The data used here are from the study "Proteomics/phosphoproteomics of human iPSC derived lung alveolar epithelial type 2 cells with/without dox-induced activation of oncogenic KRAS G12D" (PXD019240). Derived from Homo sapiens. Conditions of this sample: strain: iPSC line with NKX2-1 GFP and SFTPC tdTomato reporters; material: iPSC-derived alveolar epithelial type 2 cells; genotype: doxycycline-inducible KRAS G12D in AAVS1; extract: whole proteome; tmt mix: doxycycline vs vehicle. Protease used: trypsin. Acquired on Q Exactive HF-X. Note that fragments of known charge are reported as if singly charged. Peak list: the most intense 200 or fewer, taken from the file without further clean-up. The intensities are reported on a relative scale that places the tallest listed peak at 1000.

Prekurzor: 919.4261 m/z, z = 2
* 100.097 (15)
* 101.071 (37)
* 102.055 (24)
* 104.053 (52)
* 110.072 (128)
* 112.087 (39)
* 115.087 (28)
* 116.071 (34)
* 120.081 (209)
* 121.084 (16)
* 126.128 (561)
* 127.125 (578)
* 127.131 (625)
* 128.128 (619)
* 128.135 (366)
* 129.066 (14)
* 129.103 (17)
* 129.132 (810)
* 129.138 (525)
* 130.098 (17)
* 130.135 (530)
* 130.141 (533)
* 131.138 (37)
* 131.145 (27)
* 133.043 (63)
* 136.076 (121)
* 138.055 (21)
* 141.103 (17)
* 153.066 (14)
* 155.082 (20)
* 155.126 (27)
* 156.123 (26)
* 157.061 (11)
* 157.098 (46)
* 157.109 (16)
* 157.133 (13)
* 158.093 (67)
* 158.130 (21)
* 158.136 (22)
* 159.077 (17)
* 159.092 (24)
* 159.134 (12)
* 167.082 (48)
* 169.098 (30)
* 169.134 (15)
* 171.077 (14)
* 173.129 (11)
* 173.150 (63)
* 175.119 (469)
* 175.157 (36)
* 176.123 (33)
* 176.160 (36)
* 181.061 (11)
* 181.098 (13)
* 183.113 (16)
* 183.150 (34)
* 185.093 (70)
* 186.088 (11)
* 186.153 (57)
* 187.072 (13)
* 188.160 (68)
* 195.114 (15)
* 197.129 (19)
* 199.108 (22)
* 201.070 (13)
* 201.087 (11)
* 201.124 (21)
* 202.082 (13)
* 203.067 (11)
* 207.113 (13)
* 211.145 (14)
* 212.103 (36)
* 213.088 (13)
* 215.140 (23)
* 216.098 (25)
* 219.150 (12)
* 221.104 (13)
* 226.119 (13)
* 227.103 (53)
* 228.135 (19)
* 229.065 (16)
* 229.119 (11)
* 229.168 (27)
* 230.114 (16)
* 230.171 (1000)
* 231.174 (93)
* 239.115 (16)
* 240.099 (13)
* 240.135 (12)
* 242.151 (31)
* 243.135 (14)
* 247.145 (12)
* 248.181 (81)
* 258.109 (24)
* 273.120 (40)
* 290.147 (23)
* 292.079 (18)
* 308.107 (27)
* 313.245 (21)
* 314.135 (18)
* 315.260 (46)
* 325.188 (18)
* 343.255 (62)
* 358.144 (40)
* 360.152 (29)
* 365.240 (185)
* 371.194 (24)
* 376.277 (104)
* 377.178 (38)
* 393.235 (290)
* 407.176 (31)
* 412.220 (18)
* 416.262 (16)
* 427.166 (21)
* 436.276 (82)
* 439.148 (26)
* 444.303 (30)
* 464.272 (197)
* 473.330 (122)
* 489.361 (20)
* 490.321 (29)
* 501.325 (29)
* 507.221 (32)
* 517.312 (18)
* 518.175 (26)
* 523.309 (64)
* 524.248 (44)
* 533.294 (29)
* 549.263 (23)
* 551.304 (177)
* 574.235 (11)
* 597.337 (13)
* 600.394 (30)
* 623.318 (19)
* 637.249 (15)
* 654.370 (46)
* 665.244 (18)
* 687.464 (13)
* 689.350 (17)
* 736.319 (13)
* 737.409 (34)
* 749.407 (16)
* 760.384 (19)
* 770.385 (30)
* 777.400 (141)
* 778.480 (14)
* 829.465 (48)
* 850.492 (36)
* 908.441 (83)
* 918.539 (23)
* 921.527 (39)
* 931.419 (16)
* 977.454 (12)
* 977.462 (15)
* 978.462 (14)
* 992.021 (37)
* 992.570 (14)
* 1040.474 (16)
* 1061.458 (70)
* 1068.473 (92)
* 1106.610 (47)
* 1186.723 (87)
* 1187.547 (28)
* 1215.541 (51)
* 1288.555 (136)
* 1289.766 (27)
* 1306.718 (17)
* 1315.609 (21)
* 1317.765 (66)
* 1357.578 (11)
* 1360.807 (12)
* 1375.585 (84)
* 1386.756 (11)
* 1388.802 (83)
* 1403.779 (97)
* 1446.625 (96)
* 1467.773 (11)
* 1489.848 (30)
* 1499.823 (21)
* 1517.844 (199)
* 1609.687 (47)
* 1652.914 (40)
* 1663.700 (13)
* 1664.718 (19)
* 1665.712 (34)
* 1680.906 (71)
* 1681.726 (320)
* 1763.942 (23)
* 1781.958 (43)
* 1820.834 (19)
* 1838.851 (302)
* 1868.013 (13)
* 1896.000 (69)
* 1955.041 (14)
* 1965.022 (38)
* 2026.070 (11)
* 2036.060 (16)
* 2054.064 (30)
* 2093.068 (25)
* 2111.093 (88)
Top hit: [TMT6plex]-YASPEMC[Carbamidomethyl]FVFSDR, 99%
Mods: a TMT 6/10/11-plex tag on the N-terminus and carbamidomethylation on C7; Formula: C79[13C]4H121N18[15N]O24S2; Monoisotopic mass: 1836.8378 Da; Error: -0.1 ppm; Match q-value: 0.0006; Protein match: Adenylosuccinate lyase (ADSL, P30566); Organism: Homo sapiens; Measured neutral mass: 1836.838 Da
Marked peaks: cleaved tag (230.171) | tag reporter (129.132) | tag reporter (127.131) | tag reporter (128.128) | tag reporter (127.125) | tag reporter (126.128) | tag reporter (130.141) | tag reporter (130.135) | tag reporter (129.138) | y1 (175.119) | tag reporter (128.135) | b1 (393.235) | immonium F (120.081) | b2 (464.272) | a1 (365.240) | b3 (551.304) | b5 (777.400) | immonium Y (136.076) | cleaved tag isotope (231.174) | b7 (1068.473) | b6 (908.441) | a2 (436.276) | y8 (1061.458) | y1-NH3 (158.093) | a3 (523.309) | immonium C(cam) (133.043) | immonium M (104.053) | b8 (1215.541) | y4 (524.248) | y2-NH3 (273.120) | internal PEM (358.144) | immonium R-NH3 (112.087) | y3 (377.178) | tag reporter (131.138) | y1 isotope (176.123) | y4-NH3 (507.221) | internal C[Carbamidomethyl]FV (407.176) | y6 (770.385) | y3-NH3 (360.152) | b3-H2O (533.294) | a8 (1187.547) | tag reporter (131.145) | internal PEMC[Carbamidomethyl] (518.175) | internal MC[Carbamidomethyl]F (439.148) | immonium E (102.055) | y2 (290.147) | y5 (623.318) | internal SPE (314.135) | internal PEMC[Carbamidomethyl]F (665.244) | immonium F isotope (121.084) | a7 (1040.474) | a5 (749.407) | y1-H2O (157.109)